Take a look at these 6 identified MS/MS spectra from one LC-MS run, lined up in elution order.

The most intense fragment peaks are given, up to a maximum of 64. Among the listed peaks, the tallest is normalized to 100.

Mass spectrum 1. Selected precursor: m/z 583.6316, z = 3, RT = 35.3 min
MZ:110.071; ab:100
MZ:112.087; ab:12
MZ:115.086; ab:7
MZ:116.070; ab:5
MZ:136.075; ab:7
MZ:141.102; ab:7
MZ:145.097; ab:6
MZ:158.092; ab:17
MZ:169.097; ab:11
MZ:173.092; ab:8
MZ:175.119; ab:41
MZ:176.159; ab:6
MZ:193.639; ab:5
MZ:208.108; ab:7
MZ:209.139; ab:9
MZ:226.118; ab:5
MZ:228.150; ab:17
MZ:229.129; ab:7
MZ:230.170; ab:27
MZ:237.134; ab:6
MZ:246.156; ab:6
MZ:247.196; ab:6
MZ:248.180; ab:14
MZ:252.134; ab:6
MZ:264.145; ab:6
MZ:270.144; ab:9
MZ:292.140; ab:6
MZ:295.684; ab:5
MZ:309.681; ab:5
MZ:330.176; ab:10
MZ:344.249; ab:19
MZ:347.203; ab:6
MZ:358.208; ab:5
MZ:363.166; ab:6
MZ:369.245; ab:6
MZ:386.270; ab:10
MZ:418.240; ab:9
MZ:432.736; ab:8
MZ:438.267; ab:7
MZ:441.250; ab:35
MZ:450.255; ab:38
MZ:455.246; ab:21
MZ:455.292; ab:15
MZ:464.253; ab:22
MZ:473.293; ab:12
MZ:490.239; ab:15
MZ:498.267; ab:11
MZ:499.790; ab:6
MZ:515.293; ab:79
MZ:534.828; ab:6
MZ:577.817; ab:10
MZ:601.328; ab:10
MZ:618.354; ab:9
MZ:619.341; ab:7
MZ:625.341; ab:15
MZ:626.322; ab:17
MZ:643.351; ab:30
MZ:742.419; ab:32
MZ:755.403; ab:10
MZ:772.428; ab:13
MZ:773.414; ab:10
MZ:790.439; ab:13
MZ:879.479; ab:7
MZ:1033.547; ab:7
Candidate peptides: {"(+229.16)-RS(+79.97)YPGHVQPATAR": 0.99}
PTMs: a TMT 6/10/11-plex tag on the N-terminus and phosphorylation on S2; Formula: C70[13C]4H119N23[15N]O23P; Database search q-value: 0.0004; Observed mass: 1747.873 Da; Order not shown by the fragments: S2-Y3, P4-G5
Annotation:
y1 +R: 175.119
y2 +A: 246.156
y3 +T: 347.203
y4 +A: 418.240
y5 +P: 515.293
y6 +Q: 643.351
y7 +V: 742.419
y8 +H: 879.479
y10 +PG: 1033.547
b1 +(+229.16)-R: 386.270
b1²⁺: 193.639
y1-NH3: 158.092
y2-NH3: 229.129
y3-NH3: 330.176
y5-NH3: 498.267
y6-H2O: 625.341
y6-NH3: 626.322
b2-H3PO4: 455.292
b2-H3PO4²⁺: 228.150
b3-H3PO4: 618.354
b3-H3PO4²⁺: 309.681
b4-H3PO4²⁺: 358.208
b5-H3PO4: 772.428
b6-H3PO4²⁺: 455.246
int. PA-CO: 141.102
int. AT-CO: 145.097
int. PA: 169.097
int. AT: 173.092
int. HV-CO: 209.139
int. QP: 226.118
int. HV: 237.134
int. PAT-H2O: 252.134
int. PAT: 270.144
int. PGH: 292.140
imm(H): 110.071
imm(R-NH3): 112.087
imm(Y): 136.075
cleaved tag: 230.170

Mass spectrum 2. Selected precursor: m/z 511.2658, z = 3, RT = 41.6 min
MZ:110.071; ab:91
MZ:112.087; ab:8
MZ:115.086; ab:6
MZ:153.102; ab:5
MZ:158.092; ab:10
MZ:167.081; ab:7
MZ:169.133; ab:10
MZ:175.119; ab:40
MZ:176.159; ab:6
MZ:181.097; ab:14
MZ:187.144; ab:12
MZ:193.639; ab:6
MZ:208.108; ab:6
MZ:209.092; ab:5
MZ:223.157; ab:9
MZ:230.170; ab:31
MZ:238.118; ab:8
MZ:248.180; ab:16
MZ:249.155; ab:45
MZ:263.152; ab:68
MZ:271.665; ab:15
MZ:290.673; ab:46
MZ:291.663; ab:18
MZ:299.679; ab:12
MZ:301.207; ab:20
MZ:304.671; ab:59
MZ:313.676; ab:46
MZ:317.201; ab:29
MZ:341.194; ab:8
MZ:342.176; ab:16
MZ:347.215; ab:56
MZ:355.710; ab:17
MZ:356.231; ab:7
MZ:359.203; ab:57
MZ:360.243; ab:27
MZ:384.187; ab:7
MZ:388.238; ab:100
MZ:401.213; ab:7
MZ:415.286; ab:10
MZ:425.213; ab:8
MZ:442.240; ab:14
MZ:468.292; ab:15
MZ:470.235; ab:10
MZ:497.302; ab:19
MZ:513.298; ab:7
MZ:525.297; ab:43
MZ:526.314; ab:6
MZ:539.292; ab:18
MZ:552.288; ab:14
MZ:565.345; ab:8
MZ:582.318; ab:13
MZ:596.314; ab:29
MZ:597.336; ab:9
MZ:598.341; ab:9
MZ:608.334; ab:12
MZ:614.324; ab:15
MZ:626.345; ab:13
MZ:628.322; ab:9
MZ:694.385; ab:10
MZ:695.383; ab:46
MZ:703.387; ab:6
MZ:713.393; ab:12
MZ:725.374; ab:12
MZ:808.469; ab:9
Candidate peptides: {"(+229.16)-SAHTLVGPT(+79.97)PSR": 0.99}
PTMs: a TMT 6/10/11-plex tag on the N-terminus and phosphorylation on T9; Formula: C60[13C]4H108N18[15N]O22P; Observed mass: 1530.776 Da; Order not shown by the fragments: L5-T9, P10-S11
Annotation:
y1 +R: 175.119
y3 +PS: 359.203
b1 +(+229.16)-S: 317.201
b2 +A: 388.238
b3 +H: 525.297
b3²⁺: 263.152
b4 +T: 626.345
b4²⁺: 313.676
y1-NH3: 158.092
y3-H2O: 341.194
y3-NH3: 342.176
y4-H3PO4: 442.240
y5-H3PO4: 539.292
y6-H3PO4: 596.314
y7-H3PO4: 695.383
y8-H3PO4: 808.469
b4-H2O: 608.334
b4-H2O²⁺: 304.671
a2: 360.243
a3: 497.302
imm(H): 110.071
imm(R-NH3): 112.087
cleaved tag: 230.170

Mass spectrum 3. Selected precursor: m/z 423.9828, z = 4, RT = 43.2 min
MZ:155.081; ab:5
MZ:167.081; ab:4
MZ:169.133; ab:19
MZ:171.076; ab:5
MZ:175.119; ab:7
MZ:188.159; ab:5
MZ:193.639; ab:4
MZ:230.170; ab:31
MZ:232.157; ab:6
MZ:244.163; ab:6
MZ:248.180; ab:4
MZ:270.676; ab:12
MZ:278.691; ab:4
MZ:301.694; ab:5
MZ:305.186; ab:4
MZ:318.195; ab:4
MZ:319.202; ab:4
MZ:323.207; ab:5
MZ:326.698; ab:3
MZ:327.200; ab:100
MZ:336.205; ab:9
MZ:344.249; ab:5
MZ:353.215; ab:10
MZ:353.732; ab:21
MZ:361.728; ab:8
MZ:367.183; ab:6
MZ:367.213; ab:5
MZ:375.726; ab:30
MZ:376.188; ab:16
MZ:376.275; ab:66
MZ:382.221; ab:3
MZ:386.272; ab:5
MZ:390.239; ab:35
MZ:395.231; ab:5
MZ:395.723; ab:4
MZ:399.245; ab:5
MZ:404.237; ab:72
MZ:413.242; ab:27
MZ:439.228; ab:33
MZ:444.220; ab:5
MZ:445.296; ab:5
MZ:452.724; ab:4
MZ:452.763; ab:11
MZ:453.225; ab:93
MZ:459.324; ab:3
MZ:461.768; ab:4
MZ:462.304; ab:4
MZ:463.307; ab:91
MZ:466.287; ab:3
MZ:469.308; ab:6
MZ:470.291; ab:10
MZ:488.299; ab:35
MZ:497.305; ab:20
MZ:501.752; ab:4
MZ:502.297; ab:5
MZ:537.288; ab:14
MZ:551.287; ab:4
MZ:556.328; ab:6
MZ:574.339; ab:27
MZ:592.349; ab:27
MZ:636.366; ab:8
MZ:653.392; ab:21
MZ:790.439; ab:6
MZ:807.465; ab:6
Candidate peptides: {"(+229.16)-RTPS(+79.97)PGPVESK(+229.16)": 0.98}
PTMs: a TMT 6/10/11-plex tag on the N-terminus, phosphorylation on S4 and a TMT 6/10/11-plex tag on K11; Formula: C65[13C]8H124N17[15N]2O24P; Observed mass: 1691.902 Da; Order not shown by the fragments: P3-S4, P5-G6
Annotation:
y1 +K(+229.16): 376.275
y2 +S: 463.307
y2²⁺: 232.157
y3 +E: 592.349
b1 +(+229.16)-R: 386.272
b1²⁺: 193.639
b2²⁺ +T: 244.163
b4²⁺ +PS(+79.97): 376.188
b6²⁺ +PG: 453.225
b7²⁺ +P: 501.752
b8²⁺ +V: 551.287
y2-H2O: 445.296
y3-H2O: 574.339
b2-H2O: 469.308
b2-NH3: 470.291
b4-H3PO4: 653.392
b4-H3PO4²⁺: 327.200
b4-H2O²⁺: 367.183
b5-H3PO4²⁺: 375.726
b6-H3PO4: 807.465
b6-H3PO4²⁺: 404.237
b6-H2O²⁺: 444.220
b7-H3PO4²⁺: 452.763
b8-H3PO4²⁺: 502.297
a2: 459.324
int. PG: 155.081
cleaved tag: 230.170

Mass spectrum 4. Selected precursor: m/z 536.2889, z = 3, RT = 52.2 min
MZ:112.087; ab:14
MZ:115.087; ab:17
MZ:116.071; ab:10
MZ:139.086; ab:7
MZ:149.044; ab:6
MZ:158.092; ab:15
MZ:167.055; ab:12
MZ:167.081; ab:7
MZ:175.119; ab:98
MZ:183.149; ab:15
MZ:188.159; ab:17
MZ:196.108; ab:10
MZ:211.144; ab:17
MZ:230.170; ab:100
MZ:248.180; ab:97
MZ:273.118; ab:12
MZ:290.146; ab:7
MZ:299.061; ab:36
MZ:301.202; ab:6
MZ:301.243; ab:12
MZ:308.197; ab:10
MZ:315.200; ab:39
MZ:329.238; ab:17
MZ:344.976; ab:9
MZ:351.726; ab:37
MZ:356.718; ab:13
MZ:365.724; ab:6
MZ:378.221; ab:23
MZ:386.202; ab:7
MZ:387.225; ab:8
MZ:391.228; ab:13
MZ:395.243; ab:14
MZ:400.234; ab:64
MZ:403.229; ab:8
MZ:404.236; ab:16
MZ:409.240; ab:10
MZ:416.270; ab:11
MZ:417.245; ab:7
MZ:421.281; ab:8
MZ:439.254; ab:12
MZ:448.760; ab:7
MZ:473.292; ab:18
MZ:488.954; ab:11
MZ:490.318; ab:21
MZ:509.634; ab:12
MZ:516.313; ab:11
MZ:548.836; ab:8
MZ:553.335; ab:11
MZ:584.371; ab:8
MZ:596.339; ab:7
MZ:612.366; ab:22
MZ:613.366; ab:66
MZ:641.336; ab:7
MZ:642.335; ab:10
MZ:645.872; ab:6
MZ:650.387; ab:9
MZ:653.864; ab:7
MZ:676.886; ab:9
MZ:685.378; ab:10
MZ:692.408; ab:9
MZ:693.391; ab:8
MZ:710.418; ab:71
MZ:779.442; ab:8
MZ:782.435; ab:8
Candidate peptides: {"(+229.16)-VSGRTS(+79.97)PPLLDR": 0.85, "(+229.16)-VSGRT(+79.97)SPPLLDR": 0.10}
These differ only in where the modification sits.
PTMs: a TMT 6/10/11-plex tag on the N-terminus and phosphorylation on S6; Formula: C63[13C]4H117N19[15N]O23P; Observed mass: 1605.845 Da; Order not shown by the fragments: none
Annotation (best match):
y1 +R: 175.119
y2 +D: 290.146
y3 +L: 403.229
y4 +L: 516.313
y5 +P: 613.366
y6 +P: 710.418
b1 +(+229.16)-V: 329.238
b2 +S: 416.270
b3 +G: 473.292
b4²⁺ +R: 315.200
b5²⁺ +T: 365.724
y1-NH3: 158.092
y2-NH3: 273.118
y3-NH3: 386.202
y5-NH3: 596.339
y6-H2O: 692.408
y6-NH3: 693.391
y7-H3PO4: 779.442
b4-NH3: 612.366
b5-H2O²⁺: 356.718
b6-H3PO4²⁺: 400.234
b7-H3PO4²⁺: 448.760
a1: 301.243
int. PL-CO: 183.149
int. PL: 211.144
int. PPL: 308.197
int. PPLL: 421.281
int. PLLD: 439.254
imm(R-NH3): 112.087
cleaved tag: 230.170

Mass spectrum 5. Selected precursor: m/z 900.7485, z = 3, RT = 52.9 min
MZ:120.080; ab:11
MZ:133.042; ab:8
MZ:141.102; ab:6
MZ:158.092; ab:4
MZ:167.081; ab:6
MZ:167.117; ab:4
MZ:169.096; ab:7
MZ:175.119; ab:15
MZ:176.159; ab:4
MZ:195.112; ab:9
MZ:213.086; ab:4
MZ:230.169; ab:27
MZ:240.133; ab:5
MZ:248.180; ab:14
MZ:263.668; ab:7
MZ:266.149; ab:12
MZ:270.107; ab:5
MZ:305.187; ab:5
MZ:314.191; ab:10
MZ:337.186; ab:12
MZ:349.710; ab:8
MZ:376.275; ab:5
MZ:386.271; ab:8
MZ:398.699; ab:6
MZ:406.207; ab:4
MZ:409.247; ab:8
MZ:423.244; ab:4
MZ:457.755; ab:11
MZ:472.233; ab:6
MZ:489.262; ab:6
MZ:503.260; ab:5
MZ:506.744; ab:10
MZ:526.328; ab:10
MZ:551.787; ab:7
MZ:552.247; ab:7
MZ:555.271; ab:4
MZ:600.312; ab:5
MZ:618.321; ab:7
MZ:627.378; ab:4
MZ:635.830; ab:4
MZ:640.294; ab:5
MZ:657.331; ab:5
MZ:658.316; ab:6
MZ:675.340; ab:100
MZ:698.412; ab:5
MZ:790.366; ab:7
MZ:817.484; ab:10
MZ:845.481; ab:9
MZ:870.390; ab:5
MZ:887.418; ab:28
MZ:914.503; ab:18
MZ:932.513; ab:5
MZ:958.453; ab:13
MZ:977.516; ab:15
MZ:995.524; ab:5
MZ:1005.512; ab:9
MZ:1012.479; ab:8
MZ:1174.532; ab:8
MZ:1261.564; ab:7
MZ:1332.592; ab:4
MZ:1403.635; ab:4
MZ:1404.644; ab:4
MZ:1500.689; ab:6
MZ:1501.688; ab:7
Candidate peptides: {"(+229.16)-RAS(+79.97)TAFC(+57.02)PPAASSEAPDGPSSTAR": 0.95}
PTMs: a TMT 6/10/11-plex tag on the N-terminus, phosphorylation on S3 and carbamidomethylation on C7; Formula: C106[13C]4H176N32[15N]O42PS; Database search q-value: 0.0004; Observed mass: 2699.224 Da; Order not shown by the fragments: A2-A5, S13-E14, P19-A23
Annotation:
y1 +R: 175.119
y6: 618.321
y7 +G: 675.340
y8 +D: 790.366
y9 +P: 887.418
y10 +A: 958.453
y12 +SE: 1174.532
y13 +S: 1261.564
y14 +A: 1332.592
y15 +A: 1403.635
y16 +P: 1500.689
b1 +(+229.16)-R: 386.271
b5²⁺: 398.699
b6²⁺ +F: 472.233
b7²⁺ +C(+57.02): 552.247
y1-NH3: 158.092
y5-H2O: 503.260
y6-H2O: 600.312
y7-H2O: 657.331
y7-NH3: 658.316
y9-NH3: 870.390
b3-H3PO4: 526.328
b3-H3PO4²⁺: 263.668
b4-H3PO4: 627.378
b4-H3PO4²⁺: 314.191
b5-H3PO4: 698.412
b5-H3PO4²⁺: 349.710
b6-H3PO4: 845.481
b6-H3PO4²⁺: 423.244
b7-H3PO4: 1005.512
b8-H3PO4²⁺: 551.787
b9-H2O²⁺: 640.294
b10-H3PO4²⁺: 635.830
int. PA-CO: 141.102
int. PP-CO: 167.117
int. PA: 169.096
int. PP: 195.112
int. PD: 213.086
int. PAA: 240.133
int. PPA: 266.149
int. PDG: 270.107
int. PPAA: 337.186
imm(F): 120.080
imm(C(cam)): 133.042
cleaved tag: 230.169
y15+i: 1404.644
y16+i: 1501.688

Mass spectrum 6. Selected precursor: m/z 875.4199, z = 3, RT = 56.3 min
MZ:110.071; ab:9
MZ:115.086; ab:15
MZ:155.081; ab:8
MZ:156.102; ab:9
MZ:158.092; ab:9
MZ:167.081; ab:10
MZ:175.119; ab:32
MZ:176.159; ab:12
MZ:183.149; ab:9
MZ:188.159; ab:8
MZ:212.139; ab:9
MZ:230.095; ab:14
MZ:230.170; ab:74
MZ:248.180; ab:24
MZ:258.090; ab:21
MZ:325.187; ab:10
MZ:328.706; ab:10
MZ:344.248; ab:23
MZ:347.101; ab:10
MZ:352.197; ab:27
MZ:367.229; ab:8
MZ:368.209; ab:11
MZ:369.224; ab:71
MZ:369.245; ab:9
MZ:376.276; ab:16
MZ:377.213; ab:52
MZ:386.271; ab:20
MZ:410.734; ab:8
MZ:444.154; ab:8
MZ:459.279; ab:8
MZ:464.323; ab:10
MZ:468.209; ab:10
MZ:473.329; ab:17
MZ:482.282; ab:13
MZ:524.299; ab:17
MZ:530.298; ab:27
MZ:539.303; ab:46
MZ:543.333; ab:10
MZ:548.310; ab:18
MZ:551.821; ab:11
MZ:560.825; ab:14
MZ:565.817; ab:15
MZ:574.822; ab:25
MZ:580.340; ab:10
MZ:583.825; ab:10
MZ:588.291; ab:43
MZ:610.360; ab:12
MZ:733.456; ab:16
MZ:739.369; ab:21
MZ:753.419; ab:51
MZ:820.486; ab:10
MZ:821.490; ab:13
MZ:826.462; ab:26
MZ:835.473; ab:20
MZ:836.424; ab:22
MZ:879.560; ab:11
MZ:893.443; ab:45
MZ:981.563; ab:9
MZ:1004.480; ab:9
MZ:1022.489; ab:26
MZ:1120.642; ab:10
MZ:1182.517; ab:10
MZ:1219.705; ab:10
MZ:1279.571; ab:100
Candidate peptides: {"(+229.16)-RPGGSS(+79.97)PLNAVPC(+57.02)EGPPGSEPPR": 0.90, "(+229.16)-RPGGS(+79.97)SPLNAVPC(+57.02)EGPPGSEPPR": 0.10}
These differ only in where the modification sits.
PTMs: a TMT 6/10/11-plex tag on the N-terminus, phosphorylation on S6 and carbamidomethylation on C13; Formula: C105[13C]4H176N32[15N]O38PS; Observed mass: 2623.238 Da; Order not shown by the fragments: P2-N9, A10-V11, P17-E20
Annotation (best match):
y1 +R: 175.119
y3 +PP: 369.224
y7: 739.369
y8 +P: 836.424
y9 +G: 893.443
y10 +E: 1022.489
y11 +C(+57.02): 1182.517
y12 +P: 1279.571
b1 +(+229.16)-R: 386.271
b9²⁺: 588.291
y1-NH3: 158.092
y3-NH3: 352.197
y10-H2O: 1004.480
b4-NH3: 580.340
b6-H3PO4: 753.419
b6-H3PO4²⁺: 377.213
b8-H3PO4²⁺: 482.282
b9-H3PO4²⁺: 539.303
b10-H3PO4²⁺: 574.822
int. PG: 155.081
int. PC(+57.02)-CO: 230.095
int. PC(+57.02): 258.090
int. PLN: 325.187
int. C(+57.02)EG: 347.101
int. PC(+57.02)EG: 444.154
int. PPGSE: 468.209
cleaved tag: 230.170

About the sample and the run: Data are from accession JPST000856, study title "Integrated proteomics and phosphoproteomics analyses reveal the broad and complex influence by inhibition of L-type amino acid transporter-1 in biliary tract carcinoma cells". Sample from Homo sapiens. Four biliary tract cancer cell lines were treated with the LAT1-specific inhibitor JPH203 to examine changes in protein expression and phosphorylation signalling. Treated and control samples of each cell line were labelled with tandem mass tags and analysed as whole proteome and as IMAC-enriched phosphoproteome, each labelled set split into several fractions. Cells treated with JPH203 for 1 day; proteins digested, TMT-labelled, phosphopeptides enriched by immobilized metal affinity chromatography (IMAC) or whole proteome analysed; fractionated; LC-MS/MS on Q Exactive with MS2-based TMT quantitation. Recorded for this sample: strain: KKU-213; material: biliary tract cancer cells; extract: IMAC phosphopeptide enrichment. The protease here was trypsin. Measurements were performed with Q Exactive as the instrument.